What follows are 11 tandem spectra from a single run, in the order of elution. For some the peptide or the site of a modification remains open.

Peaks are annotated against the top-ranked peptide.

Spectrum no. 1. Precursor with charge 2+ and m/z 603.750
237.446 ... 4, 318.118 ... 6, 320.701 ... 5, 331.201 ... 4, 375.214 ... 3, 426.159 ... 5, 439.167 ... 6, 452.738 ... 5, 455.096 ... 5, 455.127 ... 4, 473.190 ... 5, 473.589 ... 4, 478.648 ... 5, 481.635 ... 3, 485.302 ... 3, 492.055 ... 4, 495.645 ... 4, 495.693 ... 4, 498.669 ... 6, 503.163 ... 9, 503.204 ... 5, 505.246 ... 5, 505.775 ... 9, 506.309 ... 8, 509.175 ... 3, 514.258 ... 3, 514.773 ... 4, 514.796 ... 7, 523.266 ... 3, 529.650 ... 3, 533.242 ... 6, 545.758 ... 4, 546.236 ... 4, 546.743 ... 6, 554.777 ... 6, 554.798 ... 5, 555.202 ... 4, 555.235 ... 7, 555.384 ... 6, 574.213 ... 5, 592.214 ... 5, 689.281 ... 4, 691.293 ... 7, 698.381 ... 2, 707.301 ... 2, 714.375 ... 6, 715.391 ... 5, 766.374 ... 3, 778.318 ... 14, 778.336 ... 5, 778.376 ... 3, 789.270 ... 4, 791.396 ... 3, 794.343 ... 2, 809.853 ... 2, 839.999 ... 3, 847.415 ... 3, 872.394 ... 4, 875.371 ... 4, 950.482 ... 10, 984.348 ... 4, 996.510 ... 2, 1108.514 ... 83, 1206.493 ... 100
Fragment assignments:
mz,ion
331.201,y3
789.270,b6
714.375,y7-H3PO4
794.343,y7-H2O
592.214,b5-H3PO4
691.293,b6-H3PO4
778.318,b7-H3PO4
875.371,b8-H3PO4
1206.493,prec
Candidate: ARS(+79.97)QS(+79.97)VSPSK
Confidence in the match: 85%
Other contenders: none
Backbone bonds with an ion: 2 of 9

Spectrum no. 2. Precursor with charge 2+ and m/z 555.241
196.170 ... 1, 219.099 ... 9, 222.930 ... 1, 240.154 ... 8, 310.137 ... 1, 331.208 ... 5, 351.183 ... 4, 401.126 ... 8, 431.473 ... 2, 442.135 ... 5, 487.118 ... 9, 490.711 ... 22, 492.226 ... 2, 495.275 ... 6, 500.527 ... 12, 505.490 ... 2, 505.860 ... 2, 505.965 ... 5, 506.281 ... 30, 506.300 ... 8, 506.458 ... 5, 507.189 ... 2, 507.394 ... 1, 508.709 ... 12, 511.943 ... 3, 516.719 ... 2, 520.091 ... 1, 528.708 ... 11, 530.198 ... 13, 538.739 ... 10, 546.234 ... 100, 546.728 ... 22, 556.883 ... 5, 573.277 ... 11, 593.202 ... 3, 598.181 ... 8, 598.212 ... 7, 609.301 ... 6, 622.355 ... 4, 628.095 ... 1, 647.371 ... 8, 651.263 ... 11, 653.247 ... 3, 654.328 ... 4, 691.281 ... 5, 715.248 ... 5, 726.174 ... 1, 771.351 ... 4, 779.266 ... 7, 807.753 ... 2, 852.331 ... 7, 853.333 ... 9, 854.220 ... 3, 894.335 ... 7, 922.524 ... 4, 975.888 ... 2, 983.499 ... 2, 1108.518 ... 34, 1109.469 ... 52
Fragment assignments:
mz,ion
331.208,y3
609.301,y5
852.331,y6
490.711,y7^2
779.266,b5
546.234,prec-H2O^2
546.728,prec-NH3^2
1109.469,prec
Candidate: EKY(+79.97)DYVGR
Confidence in the match: 95%
Other contenders: none
Backbone bonds with an ion: 4 of 7

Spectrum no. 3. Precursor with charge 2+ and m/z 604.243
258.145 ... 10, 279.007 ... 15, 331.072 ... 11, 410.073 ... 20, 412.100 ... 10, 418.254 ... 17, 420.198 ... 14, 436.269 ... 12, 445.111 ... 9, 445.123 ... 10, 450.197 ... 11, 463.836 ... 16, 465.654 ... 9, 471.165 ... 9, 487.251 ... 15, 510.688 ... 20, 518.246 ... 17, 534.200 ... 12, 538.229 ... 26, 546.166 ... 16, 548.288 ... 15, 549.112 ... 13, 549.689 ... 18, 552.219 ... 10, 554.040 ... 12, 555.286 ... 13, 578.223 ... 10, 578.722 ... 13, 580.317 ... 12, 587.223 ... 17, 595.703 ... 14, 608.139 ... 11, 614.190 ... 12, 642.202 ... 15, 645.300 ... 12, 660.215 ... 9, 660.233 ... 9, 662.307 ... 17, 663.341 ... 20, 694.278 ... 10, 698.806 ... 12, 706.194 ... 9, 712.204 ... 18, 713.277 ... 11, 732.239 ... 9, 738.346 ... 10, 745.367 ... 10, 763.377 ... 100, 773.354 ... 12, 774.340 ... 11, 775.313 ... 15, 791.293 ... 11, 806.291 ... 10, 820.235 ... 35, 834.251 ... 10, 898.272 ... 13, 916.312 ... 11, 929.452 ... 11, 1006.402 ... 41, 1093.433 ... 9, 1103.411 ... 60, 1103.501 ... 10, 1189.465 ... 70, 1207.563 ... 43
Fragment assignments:
mz,ion
548.288,y4
763.377,y6
1006.402,y7
1093.433,y8
445.111,b3
546.166,b4
660.215,b5
820.235,b6
258.145,y2-NH3
645.300,y5-NH3
745.367,y6-H2O
642.202,b5-H2O
Candidate: NSY(+79.97)TNC(+57.02)LQK
Confidence in the match: 99%
Other contenders: none
Backbone bonds with an ion: 6 of 8

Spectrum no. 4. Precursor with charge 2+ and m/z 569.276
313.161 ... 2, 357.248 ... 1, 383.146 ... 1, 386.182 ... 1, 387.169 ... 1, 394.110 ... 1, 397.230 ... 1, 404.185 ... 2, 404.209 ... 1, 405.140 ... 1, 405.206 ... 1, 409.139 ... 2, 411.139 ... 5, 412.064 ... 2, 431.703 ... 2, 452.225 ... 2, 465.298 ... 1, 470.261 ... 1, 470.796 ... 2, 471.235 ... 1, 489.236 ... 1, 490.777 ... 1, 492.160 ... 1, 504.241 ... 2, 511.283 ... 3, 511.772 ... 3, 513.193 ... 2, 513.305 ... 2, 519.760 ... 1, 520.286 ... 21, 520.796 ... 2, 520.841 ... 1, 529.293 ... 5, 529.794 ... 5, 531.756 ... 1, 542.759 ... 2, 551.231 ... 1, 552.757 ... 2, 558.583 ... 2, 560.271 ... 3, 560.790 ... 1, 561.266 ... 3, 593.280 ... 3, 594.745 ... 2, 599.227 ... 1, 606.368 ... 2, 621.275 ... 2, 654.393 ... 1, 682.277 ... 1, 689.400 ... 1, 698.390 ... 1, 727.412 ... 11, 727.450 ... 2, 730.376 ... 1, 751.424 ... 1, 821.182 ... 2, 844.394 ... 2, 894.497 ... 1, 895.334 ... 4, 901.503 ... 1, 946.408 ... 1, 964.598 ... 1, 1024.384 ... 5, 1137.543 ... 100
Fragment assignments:
mz,ion
404.185,y3
727.412,y6
411.139,b3
621.275,b5
386.182,y3-H2O
387.169,y3-NH3
313.161,b3-H3PO4
394.110,b3-NH3
946.408,b8-NH3
383.146,a3
593.280,a5
520.286,prec-H3PO4^2
560.271,prec-H2O^2
1137.543,prec
Candidate: SRS(+79.97)PLLNDR
Confidence in the match: 70%
Other contenders: S(+79.97)RSPLLNDR (20%)
Too few site-determining ions to place the modification firmly.

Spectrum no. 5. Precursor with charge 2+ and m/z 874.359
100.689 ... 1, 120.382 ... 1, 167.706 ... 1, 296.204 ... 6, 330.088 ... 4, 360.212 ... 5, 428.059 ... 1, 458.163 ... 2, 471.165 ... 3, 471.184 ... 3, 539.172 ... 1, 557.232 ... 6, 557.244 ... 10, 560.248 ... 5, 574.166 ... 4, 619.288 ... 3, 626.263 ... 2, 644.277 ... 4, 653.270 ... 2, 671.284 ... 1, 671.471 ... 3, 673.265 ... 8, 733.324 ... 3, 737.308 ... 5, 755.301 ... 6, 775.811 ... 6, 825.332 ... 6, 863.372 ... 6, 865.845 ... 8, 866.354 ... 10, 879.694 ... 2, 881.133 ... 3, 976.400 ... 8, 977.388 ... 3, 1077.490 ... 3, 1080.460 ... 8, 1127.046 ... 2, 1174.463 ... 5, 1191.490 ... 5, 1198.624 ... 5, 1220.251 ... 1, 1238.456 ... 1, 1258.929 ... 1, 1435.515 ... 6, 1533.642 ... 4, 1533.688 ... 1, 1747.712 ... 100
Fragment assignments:
mz,ion
976.400,y9
1191.490,y11
557.232,b4
671.284,b5
1174.463,y11-NH3
653.270,b5-H2O
755.301,b6-NH3
865.845,prec-NH3^2
1747.712,prec
866.354,prec-NH3^2 13C
Candidate: VTLY(+79.97)NTDQDGSDSPR
Confidence in the match: 85%
Other contenders: none
Backbone bonds with an ion: 3 of 14

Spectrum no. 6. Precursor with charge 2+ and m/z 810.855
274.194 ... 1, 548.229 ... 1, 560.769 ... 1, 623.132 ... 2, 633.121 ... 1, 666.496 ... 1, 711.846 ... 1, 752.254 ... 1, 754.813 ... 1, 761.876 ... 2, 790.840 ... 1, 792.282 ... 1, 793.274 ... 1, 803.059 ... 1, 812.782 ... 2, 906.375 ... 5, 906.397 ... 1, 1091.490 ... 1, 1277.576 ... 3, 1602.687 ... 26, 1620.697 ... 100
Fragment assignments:
mz,ion
906.375,y6
1091.490,y8
1277.576,y10
792.282,y5-NH3
761.876,prec-H3PO4^2
1620.697,prec
Candidate: EVDGEGKPYY(+79.97)EVR
Confidence in the match: 50%
Other contenders: EVDGEGKPY(+79.97)YEVR (40%)
Too few site-determining ions to place the modification firmly.

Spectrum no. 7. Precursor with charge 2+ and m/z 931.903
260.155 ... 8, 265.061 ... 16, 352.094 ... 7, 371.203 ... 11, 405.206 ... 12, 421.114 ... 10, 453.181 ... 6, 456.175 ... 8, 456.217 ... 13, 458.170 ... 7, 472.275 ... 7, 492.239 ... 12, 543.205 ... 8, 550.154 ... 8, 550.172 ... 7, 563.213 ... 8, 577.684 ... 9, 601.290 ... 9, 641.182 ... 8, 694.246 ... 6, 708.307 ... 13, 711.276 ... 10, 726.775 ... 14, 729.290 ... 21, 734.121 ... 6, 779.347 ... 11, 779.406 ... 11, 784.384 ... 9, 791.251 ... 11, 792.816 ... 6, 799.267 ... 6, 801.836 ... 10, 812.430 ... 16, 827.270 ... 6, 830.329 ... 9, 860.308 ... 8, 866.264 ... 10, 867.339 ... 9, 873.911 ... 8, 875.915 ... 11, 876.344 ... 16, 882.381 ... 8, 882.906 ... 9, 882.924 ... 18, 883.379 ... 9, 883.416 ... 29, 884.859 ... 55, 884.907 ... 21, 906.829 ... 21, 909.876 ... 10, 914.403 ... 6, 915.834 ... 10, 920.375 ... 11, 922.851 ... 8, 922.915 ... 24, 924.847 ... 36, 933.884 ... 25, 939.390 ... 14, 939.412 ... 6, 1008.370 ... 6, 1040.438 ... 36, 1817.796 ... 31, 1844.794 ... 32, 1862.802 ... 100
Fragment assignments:
mz,ion
371.203,y3
601.290,y5
827.270,b7
550.154,b5-H2O
729.290,b7-H3PO4
799.267,a7
882.906,prec-H3PO4^2
922.915,prec-H2O^2
1862.802,prec
Candidate: ES(+79.97)PSSMQPQPLETSHK
Confidence in the match: 35%
Other contenders: ESPSS(+79.97)MQPQPLETSHK (20%); ESPS(+79.97)SMQPQPLETSHK (5%)
Too few site-determining ions to place the modification firmly.

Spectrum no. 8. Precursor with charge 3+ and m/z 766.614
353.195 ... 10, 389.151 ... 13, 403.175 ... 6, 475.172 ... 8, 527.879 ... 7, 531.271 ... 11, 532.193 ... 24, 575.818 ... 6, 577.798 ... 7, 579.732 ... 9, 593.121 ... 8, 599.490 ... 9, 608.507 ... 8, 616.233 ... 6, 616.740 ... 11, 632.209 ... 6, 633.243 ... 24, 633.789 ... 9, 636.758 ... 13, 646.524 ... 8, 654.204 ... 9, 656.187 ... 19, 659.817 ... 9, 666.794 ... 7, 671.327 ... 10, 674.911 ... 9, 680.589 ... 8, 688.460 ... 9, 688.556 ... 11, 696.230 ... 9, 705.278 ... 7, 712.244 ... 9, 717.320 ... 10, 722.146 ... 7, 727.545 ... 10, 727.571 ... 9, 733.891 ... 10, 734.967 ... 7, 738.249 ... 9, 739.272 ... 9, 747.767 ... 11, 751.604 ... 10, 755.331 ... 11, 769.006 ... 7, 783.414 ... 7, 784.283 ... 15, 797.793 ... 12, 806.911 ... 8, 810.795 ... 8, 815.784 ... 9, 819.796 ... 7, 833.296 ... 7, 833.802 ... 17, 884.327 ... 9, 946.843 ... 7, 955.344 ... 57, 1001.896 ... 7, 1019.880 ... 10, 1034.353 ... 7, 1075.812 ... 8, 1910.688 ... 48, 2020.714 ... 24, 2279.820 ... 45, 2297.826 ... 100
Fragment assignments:
mz,ion
475.172,y3
532.193,y4
633.243,y5
955.344,y15^2
389.151,b3
797.793,b12^2
833.296,b13^2
946.843,y15-NH3^2
2020.714,y16-NH3
616.740,b10-H2O^2
738.249,b11-H2O^2
2297.826,prec
Candidate: MEQPFYHDDSY(+79.97)TATGY(+79.97)GR
Confidence in the match: 45%
Other contenders: MEQPFY(+79.97)HDDSYTATGY(+79.97)GR (20%); MEQPFYHDDS(+79.97)YTATGY(+79.97)GR (20%)
Too few site-determining ions to place the modification firmly.

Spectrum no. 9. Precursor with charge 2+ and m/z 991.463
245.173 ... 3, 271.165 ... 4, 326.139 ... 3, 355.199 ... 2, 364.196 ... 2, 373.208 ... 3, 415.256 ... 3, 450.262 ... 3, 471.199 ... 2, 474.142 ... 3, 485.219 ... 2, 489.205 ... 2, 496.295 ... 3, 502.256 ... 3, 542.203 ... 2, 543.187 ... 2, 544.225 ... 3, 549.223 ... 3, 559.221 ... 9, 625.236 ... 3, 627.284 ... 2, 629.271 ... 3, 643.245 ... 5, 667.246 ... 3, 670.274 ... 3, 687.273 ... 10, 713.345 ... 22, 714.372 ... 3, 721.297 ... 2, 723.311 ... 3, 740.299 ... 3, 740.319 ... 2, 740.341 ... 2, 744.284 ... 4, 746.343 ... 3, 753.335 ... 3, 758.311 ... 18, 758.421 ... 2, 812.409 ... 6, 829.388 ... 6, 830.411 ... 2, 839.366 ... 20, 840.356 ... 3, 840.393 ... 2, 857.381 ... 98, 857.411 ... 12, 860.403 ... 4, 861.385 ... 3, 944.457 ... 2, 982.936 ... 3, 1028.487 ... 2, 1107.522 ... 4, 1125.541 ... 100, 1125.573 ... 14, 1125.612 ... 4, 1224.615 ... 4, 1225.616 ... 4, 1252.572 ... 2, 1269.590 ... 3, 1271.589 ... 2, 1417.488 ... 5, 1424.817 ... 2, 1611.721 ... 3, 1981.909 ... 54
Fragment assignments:
mz,ion
373.208,y3
502.256,y4
713.345,y6
812.409,y7
1028.487,y9
1125.541,y10
1224.615,y11
559.221,b4
687.273,b5
758.311,b6
857.381,b7
1269.590,b11
355.199,y3-H2O
485.219,y4-NH3
1107.522,y10-H2O
740.299,b6-H2O
839.366,b7-H2O
840.356,b7-NH3
829.388,a7
982.936,prec-NH3^2
1981.909,prec
542.203,int. Y(+79.97)QAV
1225.616,y11 13C
Candidate: TITY(+79.97)QAVPSEVPNEEPK
Confidence in the match: 99%
Other contenders: none
Backbone bonds with an ion: 9 of 16

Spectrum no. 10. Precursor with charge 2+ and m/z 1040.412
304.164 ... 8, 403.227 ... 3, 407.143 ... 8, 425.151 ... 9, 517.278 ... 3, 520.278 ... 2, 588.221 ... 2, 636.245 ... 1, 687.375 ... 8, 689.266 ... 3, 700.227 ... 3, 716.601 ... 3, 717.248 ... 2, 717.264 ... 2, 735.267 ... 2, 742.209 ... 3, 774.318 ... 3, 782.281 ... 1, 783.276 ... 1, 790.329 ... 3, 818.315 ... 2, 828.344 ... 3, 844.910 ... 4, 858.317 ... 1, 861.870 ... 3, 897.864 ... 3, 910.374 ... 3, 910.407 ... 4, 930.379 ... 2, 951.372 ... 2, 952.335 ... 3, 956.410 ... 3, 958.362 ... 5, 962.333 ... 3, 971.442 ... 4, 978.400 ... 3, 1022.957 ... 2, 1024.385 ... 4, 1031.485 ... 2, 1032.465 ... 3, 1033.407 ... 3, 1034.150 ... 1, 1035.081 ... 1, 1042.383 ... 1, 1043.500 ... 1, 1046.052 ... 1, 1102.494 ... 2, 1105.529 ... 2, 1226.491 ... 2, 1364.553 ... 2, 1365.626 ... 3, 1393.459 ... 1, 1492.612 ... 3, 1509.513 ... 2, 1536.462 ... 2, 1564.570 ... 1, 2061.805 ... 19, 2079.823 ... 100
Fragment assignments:
mz,ion
304.164,y2
403.227,y3
517.278,y4
687.375,y6
1102.494,y9
1492.612,y12
828.344,y13^2
425.151,b3
588.221,b4
717.248,b5
818.315,b6
1393.459,b10
407.143,b3-H2O
689.266,a5
2079.823,prec
Candidate: C(+57.02)TYYETC(+57.02)ATY(+79.97)GLNVER
Confidence in the match: 85%
Other contenders: C(+57.02)TYYETC(+57.02)AT(+79.97)YGLNVER (10%)
Too few site-determining ions to place the modification firmly.
Backbone bonds with an ion: 9 of 15

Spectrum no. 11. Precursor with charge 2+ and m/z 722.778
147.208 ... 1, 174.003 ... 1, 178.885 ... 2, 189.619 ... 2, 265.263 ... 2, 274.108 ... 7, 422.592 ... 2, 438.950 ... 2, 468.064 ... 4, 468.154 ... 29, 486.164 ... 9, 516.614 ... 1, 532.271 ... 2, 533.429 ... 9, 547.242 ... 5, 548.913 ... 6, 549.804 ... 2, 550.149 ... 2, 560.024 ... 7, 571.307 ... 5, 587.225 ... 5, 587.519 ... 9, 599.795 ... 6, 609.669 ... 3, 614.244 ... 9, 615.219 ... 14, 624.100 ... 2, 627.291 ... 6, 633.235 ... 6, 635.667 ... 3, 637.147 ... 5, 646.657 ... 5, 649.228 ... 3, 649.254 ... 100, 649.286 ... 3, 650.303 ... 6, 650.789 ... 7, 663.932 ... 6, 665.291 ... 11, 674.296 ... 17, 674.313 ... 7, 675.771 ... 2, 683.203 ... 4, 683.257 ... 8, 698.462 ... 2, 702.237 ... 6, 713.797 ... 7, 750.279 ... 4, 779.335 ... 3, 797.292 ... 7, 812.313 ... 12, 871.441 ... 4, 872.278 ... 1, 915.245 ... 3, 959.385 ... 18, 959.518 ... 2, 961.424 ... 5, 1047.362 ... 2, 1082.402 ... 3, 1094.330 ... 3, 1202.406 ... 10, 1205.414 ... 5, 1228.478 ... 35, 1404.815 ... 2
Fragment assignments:
mz,ion
649.254,y5
812.313,y6
959.385,y7
1202.406,y8
486.164,b3
633.235,b4
468.154,b3-H2O
615.219,b4-H2O
Candidate: ELY(+79.97)FYPGC(+57.02)C(+57.02)R
Confidence in the match: 90%
Other contenders: none
Backbone bonds with an ion: 4 of 9

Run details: Taxon: Homo sapiens. Sample conditions: strain: HEK293T; material: cell lysate; extract: TiO2 phosphopeptide enrichment. The protease here was trypsin.